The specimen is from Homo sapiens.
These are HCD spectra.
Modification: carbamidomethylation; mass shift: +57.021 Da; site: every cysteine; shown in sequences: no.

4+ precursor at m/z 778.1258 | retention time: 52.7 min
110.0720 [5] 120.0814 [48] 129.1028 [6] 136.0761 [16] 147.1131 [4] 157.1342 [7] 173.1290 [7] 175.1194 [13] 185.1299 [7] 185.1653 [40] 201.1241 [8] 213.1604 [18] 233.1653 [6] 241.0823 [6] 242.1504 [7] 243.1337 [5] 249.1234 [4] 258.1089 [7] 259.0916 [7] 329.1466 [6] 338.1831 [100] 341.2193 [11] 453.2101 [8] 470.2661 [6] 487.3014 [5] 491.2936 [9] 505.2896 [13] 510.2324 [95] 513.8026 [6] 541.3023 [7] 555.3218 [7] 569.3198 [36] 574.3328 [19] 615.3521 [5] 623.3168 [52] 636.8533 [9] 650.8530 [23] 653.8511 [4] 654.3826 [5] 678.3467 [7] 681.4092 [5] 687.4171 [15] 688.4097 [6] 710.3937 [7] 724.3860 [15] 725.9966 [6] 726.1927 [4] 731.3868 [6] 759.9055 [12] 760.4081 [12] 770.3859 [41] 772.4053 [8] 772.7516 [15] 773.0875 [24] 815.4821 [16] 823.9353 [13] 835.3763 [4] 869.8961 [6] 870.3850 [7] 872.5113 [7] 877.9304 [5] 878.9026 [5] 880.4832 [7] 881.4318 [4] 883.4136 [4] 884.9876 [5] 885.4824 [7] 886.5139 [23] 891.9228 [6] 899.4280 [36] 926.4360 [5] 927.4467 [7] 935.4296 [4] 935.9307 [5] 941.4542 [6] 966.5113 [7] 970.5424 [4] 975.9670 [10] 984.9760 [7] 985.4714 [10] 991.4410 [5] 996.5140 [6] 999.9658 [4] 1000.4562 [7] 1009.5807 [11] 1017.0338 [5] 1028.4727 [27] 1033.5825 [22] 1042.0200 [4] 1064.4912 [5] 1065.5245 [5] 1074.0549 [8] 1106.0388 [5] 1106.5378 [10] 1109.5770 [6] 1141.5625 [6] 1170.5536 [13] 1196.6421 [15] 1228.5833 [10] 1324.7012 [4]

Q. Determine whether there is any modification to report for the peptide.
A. None.

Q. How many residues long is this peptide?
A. Residues: 27.

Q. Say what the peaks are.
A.
- 175.1194: y(1)
- 338.1831: y(2)
- 453.2101: y(3)
- 510.2324: y(4)
- 623.3168: y(5)
- 770.3859: y(6)
- 899.4280: y(7)
- 1028.4727: y(8)
- 1141.5625: y(9)
- 1228.5833: y(10)
- 213.1604: b(2)
- 341.2193: b(3)
- 470.2661: b(4)
- 541.3023: b(5)
- 654.3826: b(6)
- 891.9228: b(16)^2+
- 941.4542: b(17)^2+
- 984.9760: b(18)^2+
- 1106.0388: b(20)^2+
- 1170.5536: b(21)^2+
- 883.4136: b(16)-NH3^2+
- 975.9670: b(18)-H2O^2+
- 185.1653: a(2)
- 157.1342: internal AL-CO
- 173.1290: internal SL-CO
- 185.1299: internal AL
- 201.1241: internal SL
- 241.0823: internal EE-H2O
- 242.1504: internal IQ
- 243.1337: internal LE
- 258.1089: internal QE
- 259.0916: internal EE
- 329.1466: internal QEA
- 110.0720: immonium H
- 120.0814: immonium F
- 136.0761: immonium Y
- 985.4714: b(18)^2+ iso1
- 1106.5378: b(20)^2+ iso1

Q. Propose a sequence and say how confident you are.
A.
* VIQEALEEHDKNGDGFVSLEEFLGDYR (confident)

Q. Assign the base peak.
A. The peak at m/z 338.1831 is y(2): the last 2 residues (YR), charge 1+.